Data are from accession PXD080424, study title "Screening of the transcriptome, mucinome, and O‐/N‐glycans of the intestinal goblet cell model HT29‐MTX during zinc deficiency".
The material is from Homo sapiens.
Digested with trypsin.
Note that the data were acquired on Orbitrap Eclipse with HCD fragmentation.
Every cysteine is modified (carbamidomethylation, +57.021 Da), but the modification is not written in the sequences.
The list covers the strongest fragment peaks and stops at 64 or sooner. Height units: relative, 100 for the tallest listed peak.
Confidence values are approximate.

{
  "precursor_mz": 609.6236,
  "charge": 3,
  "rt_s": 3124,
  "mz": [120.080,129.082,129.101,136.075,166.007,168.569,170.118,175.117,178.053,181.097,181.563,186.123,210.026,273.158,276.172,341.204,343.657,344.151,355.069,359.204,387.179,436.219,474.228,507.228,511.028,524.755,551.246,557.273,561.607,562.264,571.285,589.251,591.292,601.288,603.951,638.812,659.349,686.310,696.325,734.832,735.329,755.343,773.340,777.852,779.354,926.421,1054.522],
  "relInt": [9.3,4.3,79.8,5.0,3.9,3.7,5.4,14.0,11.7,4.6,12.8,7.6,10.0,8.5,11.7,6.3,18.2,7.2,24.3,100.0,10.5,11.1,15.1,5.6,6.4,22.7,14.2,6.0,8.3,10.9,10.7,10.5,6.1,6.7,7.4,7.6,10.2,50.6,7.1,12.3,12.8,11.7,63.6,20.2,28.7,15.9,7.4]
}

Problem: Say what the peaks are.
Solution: y1 = 175.117, y3 = 359.204, y4 = 474.228, y5 = 589.251, y6 = 686.310, y6 2+ = 343.657, y7 = 773.340, y7 2+ = 387.179, y9 2+ = 524.755, y11 2+ = 638.812, y12 2+ = 696.325, y13 2+ = 777.852, y14 3+ = 561.607, b3 = 273.158, b4 = 436.219, b5 = 551.246, b7 = 779.354, b8 = 926.421, b9 = 1054.522, b10 2+ = 571.285, b13 2+ = 734.832, y7-H2O = 755.343, b10-H2O 2+ = 562.264, parent-NH3 3+ = 603.951, internal GK = 186.123, internal FK = 276.172, imm F = 120.080, imm Y = 136.075, b13 2+ isotope = 735.329

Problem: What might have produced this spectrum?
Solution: SGKYDLDFKSPDDPSR
Conf.: 99%